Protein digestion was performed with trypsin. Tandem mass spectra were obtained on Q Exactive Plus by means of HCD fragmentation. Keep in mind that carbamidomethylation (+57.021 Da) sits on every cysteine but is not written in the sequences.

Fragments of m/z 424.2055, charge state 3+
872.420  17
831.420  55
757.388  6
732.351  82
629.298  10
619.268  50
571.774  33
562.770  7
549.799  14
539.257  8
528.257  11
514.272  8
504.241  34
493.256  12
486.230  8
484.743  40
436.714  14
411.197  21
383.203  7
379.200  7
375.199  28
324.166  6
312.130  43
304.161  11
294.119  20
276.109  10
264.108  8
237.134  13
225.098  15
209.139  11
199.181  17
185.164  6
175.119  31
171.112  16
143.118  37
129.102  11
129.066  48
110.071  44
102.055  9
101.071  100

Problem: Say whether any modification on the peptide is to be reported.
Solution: No modification to report.

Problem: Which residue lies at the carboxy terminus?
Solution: Arginine (R).

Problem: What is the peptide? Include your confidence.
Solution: GASSHVLDEAER (99%)

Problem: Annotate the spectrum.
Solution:
mz,ion
175.119,y1
304.161,y2
375.199,y3
504.241,y4
619.268,y5
732.351,y6
831.420,y7
484.743,y8 2+
528.257,y9 2+
571.774,y10 2+
129.066,b2
539.257,b6
486.230,y4-H2O
562.770,y10-H2O 2+
101.071,a2
209.139,int HV-CO
225.098,int SH
237.134,int HV
294.119,int SSH-H2O
312.130,int SSH
324.166,int SHV
411.197,int SSHV
102.055,Imm-E
110.071,Imm-H

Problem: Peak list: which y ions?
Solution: y1, y2, y3, y4, y5, y6, y7, y8, y9 and y10.

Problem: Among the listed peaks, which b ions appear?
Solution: b2 and b6.

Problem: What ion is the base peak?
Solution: Ion: a2. m/z: 101.071. Corresponds to the first 2 residues (GA), charge 1+, minus CO.

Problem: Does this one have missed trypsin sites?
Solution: No missed sites.